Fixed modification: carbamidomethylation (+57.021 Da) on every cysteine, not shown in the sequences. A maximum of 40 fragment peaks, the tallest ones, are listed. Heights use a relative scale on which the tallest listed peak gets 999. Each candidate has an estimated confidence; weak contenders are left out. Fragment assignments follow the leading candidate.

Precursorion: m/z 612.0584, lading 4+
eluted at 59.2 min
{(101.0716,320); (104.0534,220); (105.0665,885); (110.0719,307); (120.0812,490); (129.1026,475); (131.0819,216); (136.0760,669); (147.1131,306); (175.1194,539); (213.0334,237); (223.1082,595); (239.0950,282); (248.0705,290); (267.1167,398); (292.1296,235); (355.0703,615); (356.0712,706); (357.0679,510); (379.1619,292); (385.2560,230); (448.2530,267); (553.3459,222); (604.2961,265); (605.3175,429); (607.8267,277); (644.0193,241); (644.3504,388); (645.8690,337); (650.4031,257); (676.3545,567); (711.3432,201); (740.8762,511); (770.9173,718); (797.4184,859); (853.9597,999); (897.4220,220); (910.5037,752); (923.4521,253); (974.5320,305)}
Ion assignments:
m/z 175.1194: y1
m/z 607.8267: y10++
m/z 676.3545: y11++
m/z 740.8762: y12++
m/z 797.4184: y13++
m/z 853.9597: y14++
m/z 910.5037: y15++
m/z 974.5320: y16++
m/z 248.0705: b2
m/z 379.1619: internal SYQ
m/z 101.0716: immonium Q
m/z 110.0719: immonium H
m/z 136.0760: immonium Y
Leading candidate: SCSYQLLLEHQRPSCIQGLR, probability 0.90
Modified residues: only the fixed ones
Chemical formula: C103H169N33O32S2
Precursor mass error: -0.3 ppm
Share of listed intensity explained: 40%
Cleavages seen: 9 of 19
Protein: Rap guanine nucleotide exchange factor 3 (RAPGEF3, O95398)
Position in protein: 53-72
Measured neutral mass: 2444.204 Da

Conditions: Sample source (organism): Homo sapiens. Conditions of this sample: material: kidney tissue; method: LC-MS/MS, Q Exactive HF. Proteolytic enzyme: trypsin. How were the ions fragmented? By HCD.